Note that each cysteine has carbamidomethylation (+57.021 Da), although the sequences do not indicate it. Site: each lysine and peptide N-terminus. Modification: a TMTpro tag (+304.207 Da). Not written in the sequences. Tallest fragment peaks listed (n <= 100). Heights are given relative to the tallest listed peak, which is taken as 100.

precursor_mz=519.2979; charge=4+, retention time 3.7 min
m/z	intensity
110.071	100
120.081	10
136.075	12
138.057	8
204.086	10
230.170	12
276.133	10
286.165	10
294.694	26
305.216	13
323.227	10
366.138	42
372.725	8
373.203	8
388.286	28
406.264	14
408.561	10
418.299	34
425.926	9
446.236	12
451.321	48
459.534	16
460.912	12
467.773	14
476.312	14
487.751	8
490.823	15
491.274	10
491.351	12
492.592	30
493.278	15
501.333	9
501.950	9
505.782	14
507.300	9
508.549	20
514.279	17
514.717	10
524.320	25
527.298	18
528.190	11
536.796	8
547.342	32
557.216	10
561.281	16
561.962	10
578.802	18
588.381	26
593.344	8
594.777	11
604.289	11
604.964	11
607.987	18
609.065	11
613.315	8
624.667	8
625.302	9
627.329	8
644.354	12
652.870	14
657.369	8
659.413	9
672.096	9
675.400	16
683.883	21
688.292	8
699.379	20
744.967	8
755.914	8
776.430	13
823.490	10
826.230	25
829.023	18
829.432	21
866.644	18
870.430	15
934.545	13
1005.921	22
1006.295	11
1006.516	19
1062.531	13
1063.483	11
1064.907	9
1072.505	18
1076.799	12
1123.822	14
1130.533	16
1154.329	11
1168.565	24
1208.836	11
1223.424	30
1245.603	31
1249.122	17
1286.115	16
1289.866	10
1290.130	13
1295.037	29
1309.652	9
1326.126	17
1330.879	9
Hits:
#1 IEQSQHLFQAHK - confident, 99%
Mods: only the fixed ones
Matched intensity: 27%
Backbone bonds with an ion: 9 of 11
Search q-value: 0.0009
Protein's organism: Homo sapiens
Precursor neutral mass: 2073.162 Da
Stretches of unproven order: S4-H6
Ion assignments: 110.07 immonium H | 120.08 immonium F | 294.69 y2^2+ | 305.22 cleaved tag | 418.30 b1 | 451.32 y1 | 467.77 y5^2+ | 514.28 b6^2+ | 524.32 y6^2+ | 547.34 b2 | 588.38 y2 | 644.35 b8^2+ | 659.41 y3 | 675.40 b3 | 699.38 b9-H2O^2+ | 755.91 y10-NH3^2+ | 934.55 y5

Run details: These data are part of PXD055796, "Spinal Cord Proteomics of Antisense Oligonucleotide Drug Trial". Biological source: Homo sapiens. Experimental condition: run type: fraction series; material: spinal cord tissue; extract: high-pH reversed-phase peptide fraction; fraction: 06. Protease: trypsin. Spectra were recorded on Orbitrap Astral using HCD fragmentation.